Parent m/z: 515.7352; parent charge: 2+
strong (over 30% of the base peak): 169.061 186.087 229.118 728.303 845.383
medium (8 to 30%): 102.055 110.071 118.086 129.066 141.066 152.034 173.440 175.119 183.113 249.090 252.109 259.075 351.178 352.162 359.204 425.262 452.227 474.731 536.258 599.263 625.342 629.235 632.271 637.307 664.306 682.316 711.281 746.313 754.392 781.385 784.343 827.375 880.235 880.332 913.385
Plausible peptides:
- GQVNHTM[+15.9949]EV [99%]
Mods: oxidation on M7 | Molecular formula: C41H67N13O16S | Calculated monoisotopic mass: 1029.4549 Da | Error: +0.9 ppm | Cleavages seen: 7 of 8 | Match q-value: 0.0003 | Protein: Protein NDRG4 (NDRG4, Q9ULP0) | Protein positions: 342-350
Peaks accounted for: [(118.086, "y1"), (632.271, "y5"), (746.313, "y6"), (845.383, "y7"), (186.087, "b2"), (536.258, "b5"), (637.307, "b6"), (784.343, "b7"), (913.385, "b8"), (229.118, "y2-H2O"), (682.316, "y6-CH4SO"), (728.303, "y6-H2O"), (781.385, "y7-CH4SO"), (827.375, "y7-H2O"), (169.061, "b2-NH3"), (249.090, "int TM[+15.9949]"), (252.109, "int NH"), (351.178, "int VNH"), (452.227, "int VNHT"), (102.055, "immonium E"), (110.071, "immonium H")]

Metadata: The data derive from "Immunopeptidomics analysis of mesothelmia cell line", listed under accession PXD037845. The sample under study is from Homo sapiens. Keep in mind that nobody digested this sample with a protease before measuring it. The peptides were measured on Orbitrap Fusion.